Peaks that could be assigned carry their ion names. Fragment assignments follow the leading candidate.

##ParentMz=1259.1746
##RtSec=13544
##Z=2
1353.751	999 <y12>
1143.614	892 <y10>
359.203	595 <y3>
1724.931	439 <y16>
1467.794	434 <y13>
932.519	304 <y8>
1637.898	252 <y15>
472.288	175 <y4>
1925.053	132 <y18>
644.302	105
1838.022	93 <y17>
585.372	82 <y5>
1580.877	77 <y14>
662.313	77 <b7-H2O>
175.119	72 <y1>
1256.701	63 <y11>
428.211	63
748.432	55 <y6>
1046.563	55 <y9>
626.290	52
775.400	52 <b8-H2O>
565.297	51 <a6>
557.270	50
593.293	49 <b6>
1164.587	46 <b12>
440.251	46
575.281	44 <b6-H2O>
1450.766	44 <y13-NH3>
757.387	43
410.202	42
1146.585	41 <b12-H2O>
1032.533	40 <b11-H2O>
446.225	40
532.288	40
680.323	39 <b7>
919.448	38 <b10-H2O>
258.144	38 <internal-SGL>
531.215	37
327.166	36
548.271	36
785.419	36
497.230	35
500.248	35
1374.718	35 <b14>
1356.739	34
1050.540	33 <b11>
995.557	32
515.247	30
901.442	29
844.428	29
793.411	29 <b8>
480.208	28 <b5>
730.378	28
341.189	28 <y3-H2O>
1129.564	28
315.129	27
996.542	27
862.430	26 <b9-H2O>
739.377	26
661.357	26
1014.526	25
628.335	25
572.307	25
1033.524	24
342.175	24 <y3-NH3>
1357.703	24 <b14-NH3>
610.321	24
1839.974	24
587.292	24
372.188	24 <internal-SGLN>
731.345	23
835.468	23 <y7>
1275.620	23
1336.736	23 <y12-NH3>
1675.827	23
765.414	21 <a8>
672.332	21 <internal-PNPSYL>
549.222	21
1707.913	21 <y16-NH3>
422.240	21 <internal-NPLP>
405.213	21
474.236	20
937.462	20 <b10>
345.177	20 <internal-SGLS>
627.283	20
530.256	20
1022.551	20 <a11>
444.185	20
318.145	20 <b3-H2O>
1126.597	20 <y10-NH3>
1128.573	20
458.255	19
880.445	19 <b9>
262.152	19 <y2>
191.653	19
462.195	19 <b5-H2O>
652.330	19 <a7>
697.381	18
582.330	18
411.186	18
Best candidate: FSTSGLSISGLNPLPNPSYLLPSR - 99%
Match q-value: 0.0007 | Source protein: Internexin neuronal intermediate filament protein alpha (INA, F6QYT4) | Protein positions: 467-490 | Observed mass: 2516.335 Da | Stretches of unproven order: F1-G5

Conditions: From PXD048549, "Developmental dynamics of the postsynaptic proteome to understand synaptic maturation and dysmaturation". The study covers Callithrix jacchus and Mus musculus. The digestion used trypsin. These are HCD spectra acquired on Q Exactive HF-X.